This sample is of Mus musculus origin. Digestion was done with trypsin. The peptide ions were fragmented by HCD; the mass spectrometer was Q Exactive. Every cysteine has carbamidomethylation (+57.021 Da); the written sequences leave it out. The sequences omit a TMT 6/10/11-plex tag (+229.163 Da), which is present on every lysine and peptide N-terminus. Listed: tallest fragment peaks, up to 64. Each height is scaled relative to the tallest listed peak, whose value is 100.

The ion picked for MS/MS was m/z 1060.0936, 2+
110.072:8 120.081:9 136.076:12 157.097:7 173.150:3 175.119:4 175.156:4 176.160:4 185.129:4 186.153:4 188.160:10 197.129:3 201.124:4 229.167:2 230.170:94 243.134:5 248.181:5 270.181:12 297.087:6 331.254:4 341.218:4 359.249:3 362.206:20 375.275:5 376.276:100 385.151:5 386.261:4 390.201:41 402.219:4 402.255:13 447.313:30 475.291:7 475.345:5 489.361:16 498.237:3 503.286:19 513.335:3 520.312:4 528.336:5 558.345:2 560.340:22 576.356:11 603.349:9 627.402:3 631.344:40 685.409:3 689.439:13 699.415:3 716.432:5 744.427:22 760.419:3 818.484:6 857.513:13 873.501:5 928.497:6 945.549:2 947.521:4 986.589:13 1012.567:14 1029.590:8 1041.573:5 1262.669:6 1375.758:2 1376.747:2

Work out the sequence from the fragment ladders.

Precursor: m/z 1060.0936; charge: 2+; neutral mass: 2118.173 Da.

The y ions, taken from the C-terminus, build up from water plus a proton (19.018):
y1 376.276: +357.258 = K(+229.16)
y2 447.313: +71.037 = A
y3 576.356: +129.043 = E
y4 689.439: +113.083 = L/I
y5 818.484: +129.045 = E
y6 947.521: +129.037 = E
y(n) 1262.669: +315.148 = a stretch of undetermined residues
y(n) 1375.758: +113.089 = L/I
Beyond the last y ion, up to the whole peptide (MH+): 743.42 = a stretch of undetermined residues

With a proton (1.007) as the starting point, the b ladder from the N-terminus reads:
b1 390.201: +389.194 = C(+57.02) with the terminal +229.16
b2 503.286: +113.085 = L/I
b3 631.344: +128.058 = Q
b4 744.427: +113.083 = L/I
b5 857.513: +113.086 = L/I

These singly charged ions give only part of the sequence: CLQLL(315.148 Da)EELEAK. I and L are not distinguished.

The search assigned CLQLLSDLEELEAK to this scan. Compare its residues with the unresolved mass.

SDL accounts for the 315.148 gap (calc. 315.143).
Whole peptide: calculated 2118.165 Da, measured 2118.173.

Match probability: 99%
Fragment ions: 376.276 [y1+] | 447.313 [y2+] | 576.356 [y3+] | 689.439 [y4+] | 818.484 [y5+] | 947.521 [y6+] | 1262.669 [y9+] | 1375.758 [y10+] | 390.201 [b1+] | 503.286 [b2+] | 631.344 [b3+] | 744.427 [b4+] | 857.513 [b5+] | 359.249 [y1-NH3+] | 558.345 [y3-H2O+] | 362.206 [a1+] | 475.291 [a2+] | 603.349 [a3+] | 716.432 [a4+] | 201.124 [int LS] | 243.134 [int LE] | 230.170 [intact tag]